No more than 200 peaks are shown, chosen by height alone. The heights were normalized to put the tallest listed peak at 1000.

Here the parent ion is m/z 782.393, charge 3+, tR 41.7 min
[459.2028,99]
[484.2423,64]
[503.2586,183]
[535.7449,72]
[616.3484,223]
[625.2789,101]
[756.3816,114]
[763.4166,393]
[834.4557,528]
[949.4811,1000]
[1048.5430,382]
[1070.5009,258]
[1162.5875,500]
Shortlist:
* LAGGC[Carbamidomethyl]PSIADQLNVDAFLEQAR 90%
Modifications: carbamidomethylation on C5; Formula: C100H161N29O34S; Monoisotopic mass: 2344.1481 Da; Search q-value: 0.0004
Identified fragments: y8+ (949.48), y7+ (834.46), y10+ (1162.59), y6+ (763.42), y9+ (1048.54), b11+ (1070.50), y5+ (616.35), y4+ (503.26), b8+ (756.38), b7-H2O+ (625.28), b5+ (459.20), PSIAD internal (484.24)

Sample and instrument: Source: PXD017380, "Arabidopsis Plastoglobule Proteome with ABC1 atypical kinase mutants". Sample from Arabidopsis thaliana. enzyme=trypsin. Measurements were performed with Q Exactive as the instrument.